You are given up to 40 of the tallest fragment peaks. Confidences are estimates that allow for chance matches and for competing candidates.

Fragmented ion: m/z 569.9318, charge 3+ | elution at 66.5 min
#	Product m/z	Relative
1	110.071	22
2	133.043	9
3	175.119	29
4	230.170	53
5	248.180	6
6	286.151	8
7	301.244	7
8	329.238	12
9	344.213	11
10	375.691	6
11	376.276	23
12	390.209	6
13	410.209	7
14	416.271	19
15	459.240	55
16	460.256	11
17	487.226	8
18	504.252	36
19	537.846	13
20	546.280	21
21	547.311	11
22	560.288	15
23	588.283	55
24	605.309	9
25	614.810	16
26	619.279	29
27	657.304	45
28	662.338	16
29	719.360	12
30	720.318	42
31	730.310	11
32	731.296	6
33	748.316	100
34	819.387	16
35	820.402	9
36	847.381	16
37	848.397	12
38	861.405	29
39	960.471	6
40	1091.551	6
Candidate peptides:
1. [+229.1629]-NDEC[+57.0215]VLEDNSQR [secure]
Precursor mass error: +0.2 ppm
Bond coverage: 10 of 11
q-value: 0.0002
Observed mass: 1706.774 Da
Stretches of unproven order: S10-Q11
Peak labels: imm(C(cam)) 133.04; y1 175.12; intact tag 230.17; y2-17 286.15; b1 344.21; y3 390.21; b2 459.24; y4-17 487.23; y4 504.25; a3 560.29; b3 588.28; y5 619.28; a4 720.32; b4 748.32; a5 819.39; b5 847.38; y7 861.41; b6 960.47

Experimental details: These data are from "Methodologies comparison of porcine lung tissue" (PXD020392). The sample originates from Sus scrofa domesticus. Sample details: material: lung tissue; tmt mix: control and hydrogen sulfide inhalation lung samples; fraction: fraction 4. Enzymatic digestion was performed using trypsin. Fragmentation: HCD; instrument: Orbitrap Fusion Lumos.